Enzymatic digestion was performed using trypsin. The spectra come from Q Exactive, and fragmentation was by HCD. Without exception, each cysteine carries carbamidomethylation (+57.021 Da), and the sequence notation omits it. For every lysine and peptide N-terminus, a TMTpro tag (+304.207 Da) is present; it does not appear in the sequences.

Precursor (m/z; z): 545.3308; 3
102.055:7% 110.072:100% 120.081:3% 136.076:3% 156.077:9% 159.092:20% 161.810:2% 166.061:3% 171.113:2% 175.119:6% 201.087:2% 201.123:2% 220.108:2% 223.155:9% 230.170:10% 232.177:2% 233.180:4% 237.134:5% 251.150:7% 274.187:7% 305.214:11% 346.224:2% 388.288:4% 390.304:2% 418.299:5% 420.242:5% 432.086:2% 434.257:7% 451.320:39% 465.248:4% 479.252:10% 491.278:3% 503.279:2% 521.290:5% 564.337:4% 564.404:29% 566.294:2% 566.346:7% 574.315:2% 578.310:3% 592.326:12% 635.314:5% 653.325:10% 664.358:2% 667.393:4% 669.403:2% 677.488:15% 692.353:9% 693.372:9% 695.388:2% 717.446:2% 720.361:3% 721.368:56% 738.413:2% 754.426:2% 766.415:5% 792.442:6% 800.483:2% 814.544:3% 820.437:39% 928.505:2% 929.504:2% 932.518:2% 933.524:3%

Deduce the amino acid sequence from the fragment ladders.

The 3+ precursor ion, m/z 545.3308, has neutral mass 1632.971 Da.

y-ion series, C-terminus onward, starting at 19.018 (water plus a proton):
y1 451.320: +432.302 = K(+304.21)
y2 564.404: +113.084 = L/I
y3 677.488: +113.084 = L/I
y4 814.544: +137.056 = H
Beyond the last y ion, up to the whole peptide (MH+): 819.43 = a stretch of undetermined residues

In the b series, reading runs from the N-terminus and begins at a proton (1.007):
b1 434.257: +433.250 = E with the terminal +304.21
b2 521.290: +87.033 = S
b3 592.326: +71.036 = A
b4 721.368: +129.042 = E
b5 820.437: +99.069 = V

Result: ESAEVHLIK, 1632.970 Da (calculated). These steps cannot tell L from I.

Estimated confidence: 0.99
Assigned peaks: 451.32 y_1, 564.40 y_2, 677.49 y_3, 814.54 y_4, 434.26 b_1, 521.29 b_2, 592.33 b_3, 721.37 b_4, 820.44 b_5, 479.25 b_6 2+, 503.28 b_2-H2O, 574.32 b_3-H2O, 564.34 a_3, 693.37 a_4, 792.44 a_5, 201.09 internal-AE, 223.16 internal-HL-CO, 237.13 internal-VH, 251.15 internal-HL, 102.06 immonium E, 110.07 immonium H, 305.21 intact tag